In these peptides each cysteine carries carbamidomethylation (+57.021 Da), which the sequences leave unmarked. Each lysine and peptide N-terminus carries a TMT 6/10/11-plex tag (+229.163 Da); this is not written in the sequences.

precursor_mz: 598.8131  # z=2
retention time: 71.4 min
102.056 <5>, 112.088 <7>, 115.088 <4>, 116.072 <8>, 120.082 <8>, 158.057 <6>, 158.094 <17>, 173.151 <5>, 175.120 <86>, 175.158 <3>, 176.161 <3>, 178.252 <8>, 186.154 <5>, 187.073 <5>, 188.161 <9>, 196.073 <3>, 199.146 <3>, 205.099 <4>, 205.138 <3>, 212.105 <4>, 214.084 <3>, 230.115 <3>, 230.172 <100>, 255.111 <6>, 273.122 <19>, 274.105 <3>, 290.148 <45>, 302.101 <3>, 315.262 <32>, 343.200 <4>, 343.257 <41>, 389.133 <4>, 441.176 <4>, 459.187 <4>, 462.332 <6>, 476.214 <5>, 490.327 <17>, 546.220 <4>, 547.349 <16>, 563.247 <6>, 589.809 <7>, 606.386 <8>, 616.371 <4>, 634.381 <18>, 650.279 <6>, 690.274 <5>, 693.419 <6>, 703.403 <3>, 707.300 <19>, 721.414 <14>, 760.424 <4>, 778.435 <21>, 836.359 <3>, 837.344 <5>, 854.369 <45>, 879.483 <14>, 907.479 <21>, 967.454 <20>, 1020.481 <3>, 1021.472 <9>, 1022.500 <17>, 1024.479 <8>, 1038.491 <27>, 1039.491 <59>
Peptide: LFGSSGEDR (secure)
Modifications: only the fixed ones
Elemental formula: C48[13C]4H82N13[15N]O18
Monoisotopic mass: 1195.6036 Da
Explained intensity: 76%
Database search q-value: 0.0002
Protein match: Flagellar hook-associated protein 2 (Dhaf_4166, B8FTT2)
Taxon: Desulfitobacterium hafniense
Order taken from the database: none
Labelled peaks: 102.056 is immonium E | 112.088 is immonium R-NH3 | 120.082 is immonium F | 158.094 is y1-NH3 | 175.120 is y1 | 187.073 is int. GE | 205.099 is int. FG | 230.172 is intact tag | 273.122 is y2-NH3 | 274.105 is int. SGE | 290.148 is y2 | 302.101 is int. GED | 315.262 is a1 | 343.257 is b1 | 389.133 is int. SGED | 459.187 is y4-NH3 | 462.332 is a2 | 476.214 is y4 | 490.327 is b2 | 546.220 is y5-NH3 | 547.349 is b3 | 563.247 is y5 | 589.809 is precursor-H2O(2+) | 606.386 is a4 | 616.371 is b4-H2O | 634.381 is b4 | 650.279 is y6 | 690.274 is y7-NH3 | 693.419 is a5 | 703.403 is b5-H2O | 707.300 is y7 | 721.414 is b5 | 760.424 is b6-H2O | 778.435 is b6 | 836.359 is y8-H2O | 837.344 is y8-NH3 | 854.369 is y8 | 879.483 is a7 | 907.479 is b7 | 1022.500 is b8

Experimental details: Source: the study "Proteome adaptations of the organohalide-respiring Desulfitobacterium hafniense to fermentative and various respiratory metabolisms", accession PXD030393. This sample is of Desulfitobacterium hafniense DCB-2 origin. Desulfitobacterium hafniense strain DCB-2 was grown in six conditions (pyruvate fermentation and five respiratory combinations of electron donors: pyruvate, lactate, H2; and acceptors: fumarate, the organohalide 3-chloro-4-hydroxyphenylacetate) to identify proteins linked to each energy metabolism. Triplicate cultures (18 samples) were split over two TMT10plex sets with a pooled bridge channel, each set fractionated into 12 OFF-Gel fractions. Recorded for this sample: strain: DCB-2; material: cells; extract: OFF-Gel peptide fraction; fraction: 01. Digestion of the proteins employed trypsin. Note that the data were acquired on Orbitrap Fusion Lumos with HCD fragmentation.